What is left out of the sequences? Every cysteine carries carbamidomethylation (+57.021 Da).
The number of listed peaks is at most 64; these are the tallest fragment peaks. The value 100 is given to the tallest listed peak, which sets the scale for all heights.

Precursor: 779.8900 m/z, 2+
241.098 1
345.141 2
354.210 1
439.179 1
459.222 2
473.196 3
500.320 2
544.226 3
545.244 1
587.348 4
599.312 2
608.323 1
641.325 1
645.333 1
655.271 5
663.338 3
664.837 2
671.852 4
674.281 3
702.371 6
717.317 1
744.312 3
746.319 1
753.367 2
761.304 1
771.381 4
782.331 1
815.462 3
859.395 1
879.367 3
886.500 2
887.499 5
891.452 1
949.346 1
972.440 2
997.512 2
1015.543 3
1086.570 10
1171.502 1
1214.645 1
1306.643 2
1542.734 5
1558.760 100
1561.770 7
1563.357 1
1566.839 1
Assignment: SEQQAEALDSPQKK
Assignment confidence: 99%
Mods: none; Molecular formula: C64H107N19O26; Calculated mass: 1557.7635 Da; Intensity explained: 30%; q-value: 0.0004; Protein: Leucine-rich repeat flightless-interacting protein 1 (Lrrfip1, Q3UZ39); Location: 538-551; Organism: Mus musculus; Precursor neutral mass: 1557.765 Da; Residues the ladder does not order: S1-E2, P11-K14
Fragment ions:
345.14,b3
473.20,b4
500.32,y4
544.23,b5
587.35,y5
599.31,y11-NH3(2+)
655.27,b6-H2O
663.34,y12-NH3(2+)
671.85,y12(2+)
702.37,y6
744.31,b7
771.38,prec-NH3(2+)
815.46,y7
886.50,y8
972.44,b9
997.51,y9-H2O
1015.54,y9
1086.57,y10
1214.65,y11

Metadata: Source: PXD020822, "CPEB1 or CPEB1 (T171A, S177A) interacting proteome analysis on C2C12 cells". Species: Mus musculus. The study asks whether the RNA-binding protein CPEB1 interacts with the translation machinery and whether this depends on its phosphorylation. C2C12 myoblasts were transfected with mVenus-tagged wild-type CPEB1 or a phospho-dead mutant (T171A, S177A). Lysates were immunoprecipitated with an mVenus antibody or control IgG, and the precipitates were analysed by mass spectrometry to identify interacting proteins. The sample: strain: C2C12; material: myoblast cells; treatment: mVenus antibody immunoprecipitation; time: 48 hours after transfection; medium: DMEM with 10% fetal bovine serum. Cleavage enzyme: trypsin. Spectrometer: timsTOF Pro.